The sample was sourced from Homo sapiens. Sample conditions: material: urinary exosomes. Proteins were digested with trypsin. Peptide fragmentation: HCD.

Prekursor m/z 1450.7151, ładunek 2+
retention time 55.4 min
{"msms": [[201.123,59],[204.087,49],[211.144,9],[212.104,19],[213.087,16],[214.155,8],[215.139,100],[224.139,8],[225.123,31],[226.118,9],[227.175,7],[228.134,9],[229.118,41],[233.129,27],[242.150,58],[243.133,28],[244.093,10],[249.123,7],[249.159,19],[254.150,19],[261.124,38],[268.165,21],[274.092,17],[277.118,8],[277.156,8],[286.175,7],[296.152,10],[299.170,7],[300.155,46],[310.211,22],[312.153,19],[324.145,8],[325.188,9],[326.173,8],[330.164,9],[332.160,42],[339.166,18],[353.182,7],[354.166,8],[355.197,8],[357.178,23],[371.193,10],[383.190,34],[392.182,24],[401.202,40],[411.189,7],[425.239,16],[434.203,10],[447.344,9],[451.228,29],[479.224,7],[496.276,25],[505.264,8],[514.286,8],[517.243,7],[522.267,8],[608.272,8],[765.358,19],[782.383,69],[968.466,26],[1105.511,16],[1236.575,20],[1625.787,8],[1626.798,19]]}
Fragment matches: y3+ = 451.228; y4+ = 522.267; y6+ = 782.383; y7+ = 968.466; y8+ = 1105.511; y12+ = 1625.787; b2+ = 215.139; b3+ = 286.175; b4+ = 401.202; b5+ = 514.286; y3-NH3+ = 434.203; y6-NH3+ = 765.358; b3-H2O+ = 268.165; b4-H2O+ = 383.190; b5-H2O+ = 496.276; int(LAD) = 300.155; int(PYA) = 332.160; int(QLE-H2O) = 353.182; int(DLQ) = 357.178; int(QLE) = 371.193; int(YLD) = 392.182; int(YLDL) = 505.264; int(PYAFE) = 608.272
Rank 1: TLADLQLEYLDLYLMHWPYAFER - almost certain
Mods: none | Chemical formula: C138H198N30O37S | Calculated mass: 2899.4255 Da | Precursor error: -3.4 ppm | Share of listed intensity explained: 45% | Residues whose order the peaks leave open: T1-L2, Q6-D11, L12-M15, P18-Y19, F21-R23